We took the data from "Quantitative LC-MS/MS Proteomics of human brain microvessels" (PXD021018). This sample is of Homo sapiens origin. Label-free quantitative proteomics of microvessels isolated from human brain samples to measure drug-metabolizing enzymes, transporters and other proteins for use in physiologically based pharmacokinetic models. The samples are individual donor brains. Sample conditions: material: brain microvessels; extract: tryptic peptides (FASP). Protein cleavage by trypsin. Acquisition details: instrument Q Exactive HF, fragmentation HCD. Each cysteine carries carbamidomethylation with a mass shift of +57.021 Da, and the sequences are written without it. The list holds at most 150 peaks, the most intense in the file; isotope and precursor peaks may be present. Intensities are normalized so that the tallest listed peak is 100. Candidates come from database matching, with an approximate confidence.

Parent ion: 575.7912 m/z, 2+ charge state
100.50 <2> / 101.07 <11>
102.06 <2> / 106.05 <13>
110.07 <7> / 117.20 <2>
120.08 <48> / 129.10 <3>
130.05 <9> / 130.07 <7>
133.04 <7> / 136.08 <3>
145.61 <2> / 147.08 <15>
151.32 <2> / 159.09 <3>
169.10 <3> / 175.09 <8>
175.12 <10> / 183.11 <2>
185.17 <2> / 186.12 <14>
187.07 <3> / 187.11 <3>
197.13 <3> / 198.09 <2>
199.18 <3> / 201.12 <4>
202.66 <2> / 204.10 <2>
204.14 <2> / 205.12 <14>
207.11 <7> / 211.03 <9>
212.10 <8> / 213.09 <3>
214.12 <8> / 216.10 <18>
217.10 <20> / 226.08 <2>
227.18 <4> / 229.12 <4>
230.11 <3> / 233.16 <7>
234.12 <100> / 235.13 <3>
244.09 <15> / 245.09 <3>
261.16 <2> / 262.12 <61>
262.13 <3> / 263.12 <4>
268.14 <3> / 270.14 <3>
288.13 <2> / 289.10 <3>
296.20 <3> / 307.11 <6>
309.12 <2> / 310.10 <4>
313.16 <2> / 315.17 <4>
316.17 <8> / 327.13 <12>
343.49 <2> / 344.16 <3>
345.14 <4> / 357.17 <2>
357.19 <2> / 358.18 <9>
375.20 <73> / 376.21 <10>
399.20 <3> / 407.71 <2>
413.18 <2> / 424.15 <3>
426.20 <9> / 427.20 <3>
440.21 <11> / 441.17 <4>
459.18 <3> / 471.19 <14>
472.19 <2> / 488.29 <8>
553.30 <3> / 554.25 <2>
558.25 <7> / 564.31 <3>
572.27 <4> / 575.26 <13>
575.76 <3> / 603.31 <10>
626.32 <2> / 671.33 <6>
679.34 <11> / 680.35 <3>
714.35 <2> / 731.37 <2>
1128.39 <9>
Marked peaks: 106.05 is y1 | 205.12 is y2 | 262.12 is b2 | 375.20 is b3 | 488.29 is b4 | 603.31 is b5 | 731.37 is b6 | 187.11 is y2-H2O | 245.09 is b2-NH3 | 357.19 is b3-H2O | 358.18 is b3-NH3 | 714.35 is b6-NH3 | 234.12 is a2 | 186.12 is int NV-CO | 198.09 is int TN-H2O | 199.18 is int IL-CO | 201.12 is int LD-CO | 212.10 is int QT-H2O | 214.12 is int NV | 216.10 is int TN | 227.18 is int IL | 229.12 is int LD | 230.11 is int QT | 233.16 is int FI-CO | 244.09 is int DQ | 261.16 is int FI | 315.17 is int TNV | 327.13 is int DQT-H2O | 344.16 is int QTN | 345.14 is int DQT | 357.17 is int LDQ | 459.18 is int DQTN | 101.07 is imm Q | 120.08 is imm F | 235.13 is a2 13C | 263.12 is b2 13C | 376.21 is b3 13C
Suggested sequence: NFILDQTNVS [high, 99%]
Elemental formula: C50H79N13O18; Precursor mass error: +1.1 ppm; Intensity explained: 62%; Bonds covered: 7 of 9; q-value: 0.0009; Protein match: Heterogeneous nuclear ribonucleoprotein U (HNRNPU, Q00839); Location: 576-585; Taxon: Homo sapiens; Residues whose order the peaks leave open: N1-F2, T7-N8